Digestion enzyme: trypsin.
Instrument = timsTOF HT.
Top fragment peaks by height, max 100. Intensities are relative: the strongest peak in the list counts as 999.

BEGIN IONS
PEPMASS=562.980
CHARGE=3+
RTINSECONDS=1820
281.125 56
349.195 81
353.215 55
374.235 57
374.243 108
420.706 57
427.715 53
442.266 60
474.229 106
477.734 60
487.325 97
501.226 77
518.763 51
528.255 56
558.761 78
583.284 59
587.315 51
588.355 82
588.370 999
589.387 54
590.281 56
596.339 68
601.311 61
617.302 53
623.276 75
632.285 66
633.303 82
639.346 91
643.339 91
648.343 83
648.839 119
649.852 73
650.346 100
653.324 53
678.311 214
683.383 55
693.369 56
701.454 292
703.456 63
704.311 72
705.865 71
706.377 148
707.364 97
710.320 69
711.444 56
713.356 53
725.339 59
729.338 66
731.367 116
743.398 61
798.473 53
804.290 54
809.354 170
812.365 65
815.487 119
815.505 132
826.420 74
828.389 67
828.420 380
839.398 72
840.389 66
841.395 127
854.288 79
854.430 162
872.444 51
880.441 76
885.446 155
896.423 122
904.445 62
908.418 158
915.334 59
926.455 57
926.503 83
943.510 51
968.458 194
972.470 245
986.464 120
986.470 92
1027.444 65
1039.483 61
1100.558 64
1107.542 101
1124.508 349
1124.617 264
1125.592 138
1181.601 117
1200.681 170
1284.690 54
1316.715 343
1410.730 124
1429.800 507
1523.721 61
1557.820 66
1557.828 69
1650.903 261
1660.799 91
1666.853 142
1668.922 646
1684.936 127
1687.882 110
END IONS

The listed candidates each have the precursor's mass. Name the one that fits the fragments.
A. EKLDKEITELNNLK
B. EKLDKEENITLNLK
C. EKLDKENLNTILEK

Candidate B: EKLDKEENITLNLK.

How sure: confident, 99%
Fragment matches: 353.215 is b3-H2O, 374.243 is y3, 427.715 is b7-H2O++, 442.266 is int. NITL, 487.325 is y4, 588.370 is y5, 596.339 is b5-H2O, 648.343 is b11-H2O++, 648.839 is b11-NH3++, 649.852 is y11-H2O++, 650.346 is y11-NH3++, 701.454 is y6, 705.865 is b12-NH3++, 743.398 is b6, 798.473 is y7-NH3, 815.505 is y7, 854.430 is b7-H2O, 872.444 is b7, 968.458 is b8-H2O, 986.470 is b8, 1316.715 is y11, 1410.730 is b12-NH3, 1429.800 is y12